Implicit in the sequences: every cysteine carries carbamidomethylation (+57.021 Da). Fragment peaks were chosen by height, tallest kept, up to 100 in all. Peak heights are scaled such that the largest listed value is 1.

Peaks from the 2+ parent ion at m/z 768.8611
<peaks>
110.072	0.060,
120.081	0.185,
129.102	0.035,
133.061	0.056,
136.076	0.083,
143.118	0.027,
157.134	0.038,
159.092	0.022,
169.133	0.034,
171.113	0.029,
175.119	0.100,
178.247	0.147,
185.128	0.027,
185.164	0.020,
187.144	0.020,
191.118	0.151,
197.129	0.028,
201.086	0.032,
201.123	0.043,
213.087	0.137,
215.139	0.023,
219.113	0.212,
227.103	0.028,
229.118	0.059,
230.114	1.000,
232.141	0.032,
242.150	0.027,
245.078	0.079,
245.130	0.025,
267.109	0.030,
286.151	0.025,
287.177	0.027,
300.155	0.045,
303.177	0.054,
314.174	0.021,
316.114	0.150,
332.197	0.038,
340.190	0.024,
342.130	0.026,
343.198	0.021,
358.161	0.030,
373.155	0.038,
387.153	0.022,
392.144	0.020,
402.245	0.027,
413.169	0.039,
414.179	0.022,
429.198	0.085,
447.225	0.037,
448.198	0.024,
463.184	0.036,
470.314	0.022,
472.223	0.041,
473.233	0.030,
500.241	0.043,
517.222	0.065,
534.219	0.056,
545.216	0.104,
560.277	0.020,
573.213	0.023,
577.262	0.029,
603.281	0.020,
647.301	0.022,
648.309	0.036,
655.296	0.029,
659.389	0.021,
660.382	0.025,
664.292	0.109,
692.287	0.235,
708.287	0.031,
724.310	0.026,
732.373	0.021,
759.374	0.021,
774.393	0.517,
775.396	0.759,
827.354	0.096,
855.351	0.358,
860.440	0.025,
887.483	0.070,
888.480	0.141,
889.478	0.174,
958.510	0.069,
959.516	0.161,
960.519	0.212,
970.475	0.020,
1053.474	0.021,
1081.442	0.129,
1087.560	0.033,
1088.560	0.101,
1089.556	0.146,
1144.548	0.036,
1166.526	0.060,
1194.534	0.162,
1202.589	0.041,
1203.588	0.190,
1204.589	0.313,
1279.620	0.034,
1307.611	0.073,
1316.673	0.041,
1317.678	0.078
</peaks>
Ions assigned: Imm-H (110.072), Imm-F (120.081), y1 (133.061), Imm-Y (136.076), y2-NH3 (213.087), y2 (230.114), int PEL (340.190), y3 (343.198), int EHF (414.179), int HFY (448.198), a4 (517.222), b4 (545.216), a5 (664.292), b5 (692.287), a6 (827.354), b6 (855.351), b8 (1081.442), b9 (1194.534), a10 (1279.620), b10 (1307.611)
Proposed sequence: FMEHFYPELIPN
Probability: 0.99
Mods: none | Calculated monoisotopic mass: 1535.7119 Da | Precursor mass error: -2.8 ppm | Share of listed intensity explained: 34% | Backbone bonds with an ion: 7 of 11 | Neutral mass: 1535.708 Da | Specificity: one end was not made by the enzyme | Residues the ladder does not order: F1-H4, P7-E8

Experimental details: Organism: Moorella thermoacetica ATCC 39073. Sample conditions: strain: ATCC 39073. The proteins underwent trypsin digestion. Which instrument and fragmentation? Orbitrap Fusion Lumos and HCD.